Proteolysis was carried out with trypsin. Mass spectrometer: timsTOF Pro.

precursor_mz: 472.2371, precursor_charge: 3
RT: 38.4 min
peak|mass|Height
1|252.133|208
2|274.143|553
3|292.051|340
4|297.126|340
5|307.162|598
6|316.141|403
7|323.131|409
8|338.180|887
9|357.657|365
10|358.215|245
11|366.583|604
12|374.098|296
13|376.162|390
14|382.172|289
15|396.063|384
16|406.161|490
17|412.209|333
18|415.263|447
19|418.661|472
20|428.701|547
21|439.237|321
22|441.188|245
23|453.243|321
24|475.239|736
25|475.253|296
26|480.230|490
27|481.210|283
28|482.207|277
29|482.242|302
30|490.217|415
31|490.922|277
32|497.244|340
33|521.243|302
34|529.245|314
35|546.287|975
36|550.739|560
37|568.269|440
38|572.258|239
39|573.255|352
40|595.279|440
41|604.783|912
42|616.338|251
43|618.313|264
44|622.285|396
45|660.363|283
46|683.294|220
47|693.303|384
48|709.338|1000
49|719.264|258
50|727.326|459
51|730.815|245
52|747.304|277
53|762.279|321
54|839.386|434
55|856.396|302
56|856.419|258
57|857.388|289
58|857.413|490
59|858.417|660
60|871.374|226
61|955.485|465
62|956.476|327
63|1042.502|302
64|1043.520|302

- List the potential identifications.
  AGIMSVFYAHYR (prob. 99%)

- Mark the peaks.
  338.180 y2 | 382.172 int. FYA | 428.701 y6^2 | 475.239 y3 | 529.245 y4-NH3 | 546.287 y4 | 709.338 y5 | 839.386 y6-NH3 | 856.419 y6 | 955.485 y7 | 1042.502 y8

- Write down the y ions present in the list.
  y2, y3, y4, y5, y6, y7 and y8.

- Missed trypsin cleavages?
  None.

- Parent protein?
  Protein tyrosine phosphatase CtpA (ctpA, A0A0H3C5L5), residues 130 to 141.

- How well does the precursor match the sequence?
  The computed m/z is 472.2361; the error is therefore +2.2 ppm.